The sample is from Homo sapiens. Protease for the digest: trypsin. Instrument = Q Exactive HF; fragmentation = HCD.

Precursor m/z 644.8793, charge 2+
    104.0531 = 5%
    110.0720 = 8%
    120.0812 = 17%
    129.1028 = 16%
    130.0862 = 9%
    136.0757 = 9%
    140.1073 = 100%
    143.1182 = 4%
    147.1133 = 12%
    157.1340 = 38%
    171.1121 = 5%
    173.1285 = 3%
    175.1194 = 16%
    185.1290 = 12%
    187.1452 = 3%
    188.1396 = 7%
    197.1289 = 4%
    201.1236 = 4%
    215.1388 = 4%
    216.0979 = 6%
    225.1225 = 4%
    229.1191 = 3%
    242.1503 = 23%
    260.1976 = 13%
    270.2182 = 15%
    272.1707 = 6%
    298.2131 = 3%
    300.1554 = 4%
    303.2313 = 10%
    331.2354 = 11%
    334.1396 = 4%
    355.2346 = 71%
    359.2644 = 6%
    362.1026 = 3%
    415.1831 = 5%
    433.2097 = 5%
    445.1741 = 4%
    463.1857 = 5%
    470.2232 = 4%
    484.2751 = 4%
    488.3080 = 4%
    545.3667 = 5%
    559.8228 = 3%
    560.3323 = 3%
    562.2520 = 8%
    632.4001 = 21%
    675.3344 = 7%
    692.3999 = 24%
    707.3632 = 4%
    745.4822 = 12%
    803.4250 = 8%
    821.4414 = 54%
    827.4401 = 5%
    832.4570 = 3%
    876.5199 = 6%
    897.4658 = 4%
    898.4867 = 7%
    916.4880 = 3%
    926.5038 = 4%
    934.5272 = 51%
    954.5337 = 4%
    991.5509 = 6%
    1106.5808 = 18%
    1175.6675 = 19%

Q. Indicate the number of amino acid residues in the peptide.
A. 11 residues long.

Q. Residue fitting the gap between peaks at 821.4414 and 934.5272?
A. The gap is 113.0858, which matches leucine or isoleucine (L/I), residue mass 113.0841.

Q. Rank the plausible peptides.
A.
1. IGK[Propionyl]IEGFEVLK (fairly confident)

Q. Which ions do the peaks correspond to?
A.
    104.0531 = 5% none
    110.0720 = 8% none
    120.0812 = 17% imm F
    129.1028 = 16% y1-18
    130.0862 = 9% y1-17
    136.0757 = 9% none
    140.1073 = 100% none
    143.1182 = 4% a2
    147.1133 = 12% y1
    157.1340 = 38% none
    171.1121 = 5% b2
    173.1285 = 3% none
    175.1194 = 16% none
    185.1290 = 12% none
    187.1452 = 3% none
    188.1396 = 7% none
    197.1289 = 4% none
    201.1236 = 4% none
    215.1388 = 4% none
    216.0979 = 6% none
    225.1225 = 4% none
    229.1191 = 3% none
    242.1503 = 23% none
    260.1976 = 13% y2
    270.2182 = 15% none
    272.1707 = 6% none
    298.2131 = 3% none
    300.1554 = 4% IEG internal
    303.2313 = 10% none
    331.2354 = 11% none
    334.1396 = 4% EGF internal
    355.2346 = 71% b3
    359.2644 = 6% y3
    362.1026 = 3% none
    415.1831 = 5% none
    433.2097 = 5% GFEV internal
    445.1741 = 4% none
    463.1857 = 5% EGFE internal
    470.2232 = 4% none
    484.2751 = 4% GK[Propionyl]IE internal
    488.3080 = 4% y4
    545.3667 = 5% none
    559.8228 = 3% y9^2
    560.3323 = 3% none
    562.2520 = 8% none
    632.4001 = 21% none
    675.3344 = 7% none
    692.3999 = 24% y6
    707.3632 = 4% none
    745.4822 = 12% none
    803.4250 = 8% y7-18
    821.4414 = 54% y7
    827.4401 = 5% none
    832.4570 = 3% none
    876.5199 = 6% none
    897.4658 = 4% none
    898.4867 = 7% none
    916.4880 = 3% none
    926.5038 = 4% none
    934.5272 = 51% y8
    954.5337 = 4% none
    991.5509 = 6% none
    1106.5808 = 18% none
    1175.6675 = 19% y10

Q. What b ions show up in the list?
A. b2 and b3.

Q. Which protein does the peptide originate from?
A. Protein phosphatase 1 regulatory subunit 7 (PPP1R7, Q15435), residues 88 to 98.

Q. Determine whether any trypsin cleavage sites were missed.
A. Missed cleavages: none.